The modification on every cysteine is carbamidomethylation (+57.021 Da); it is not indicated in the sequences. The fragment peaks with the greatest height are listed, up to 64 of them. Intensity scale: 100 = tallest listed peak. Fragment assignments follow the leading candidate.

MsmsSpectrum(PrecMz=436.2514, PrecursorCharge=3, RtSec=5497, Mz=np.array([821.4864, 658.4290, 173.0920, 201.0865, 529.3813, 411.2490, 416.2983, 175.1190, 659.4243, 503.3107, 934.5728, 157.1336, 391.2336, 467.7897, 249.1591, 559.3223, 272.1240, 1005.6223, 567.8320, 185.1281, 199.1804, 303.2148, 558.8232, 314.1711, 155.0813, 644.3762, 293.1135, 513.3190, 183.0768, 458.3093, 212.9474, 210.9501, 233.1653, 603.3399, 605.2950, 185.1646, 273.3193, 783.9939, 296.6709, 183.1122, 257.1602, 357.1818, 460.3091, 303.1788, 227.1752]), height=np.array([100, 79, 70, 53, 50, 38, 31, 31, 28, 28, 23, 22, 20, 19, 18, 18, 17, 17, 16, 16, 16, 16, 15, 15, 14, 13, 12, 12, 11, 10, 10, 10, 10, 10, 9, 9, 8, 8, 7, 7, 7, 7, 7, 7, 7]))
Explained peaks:
* 175.1190 = y1
* 303.2148 = y2
* 416.2983 = y3
* 529.3813 = y4
* 658.4290 = y5
* 821.4864 = y6
* 411.2490 = y6++
* 934.5728 = y7
* 467.7897 = y7++
* 1005.6223 = y8
* 503.3107 = y8++
* 567.8320 = y9++
* 603.3399 = y10++
* 173.0920 = b2
* 558.8232 = y9-H2O++
* 559.3223 = y9-NH3++
* 155.0813 = b2-H2O
* 157.1336 = AL-CO internal
* 183.0768 = AE-H2O internal
* 185.1281 = AL internal
* 199.1804 = II-CO internal
* 201.0865 = AE internal
* 227.1752 = II internal
* 272.1240 = AEA internal
* 293.1135 = YE internal
* 314.1711 = EAL internal
Call: TAEALYEIIKR (prob. 0.99)
Molecular formula: C59H99N15O18
Theoretical neutral mass: 1305.7293 Da
Error: +2.4 ppm
Share of listed intensity explained: 78%
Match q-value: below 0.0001
From protein: Glycerol-3-phosphate dehydrogenase [NAD(P)+] (gpsA, O67555)
Location: 276-286
Protein's organism: Aquifex aeolicus

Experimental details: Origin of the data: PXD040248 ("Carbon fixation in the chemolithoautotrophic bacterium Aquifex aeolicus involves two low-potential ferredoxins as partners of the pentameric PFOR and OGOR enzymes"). The biological material was derived from Aquifex aeolicus. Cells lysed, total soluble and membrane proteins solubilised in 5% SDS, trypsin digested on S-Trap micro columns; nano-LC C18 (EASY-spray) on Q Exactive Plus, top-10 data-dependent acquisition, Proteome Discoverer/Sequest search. Experimental condition: strain: VF5; material: cells; medium: SME mineral medium with H2/CO2 and thiosulfate; time: late exponential phase; extract: soluble fraction. Peptides were produced with trypsin as the protease. MS2 fragmentation method: HCD.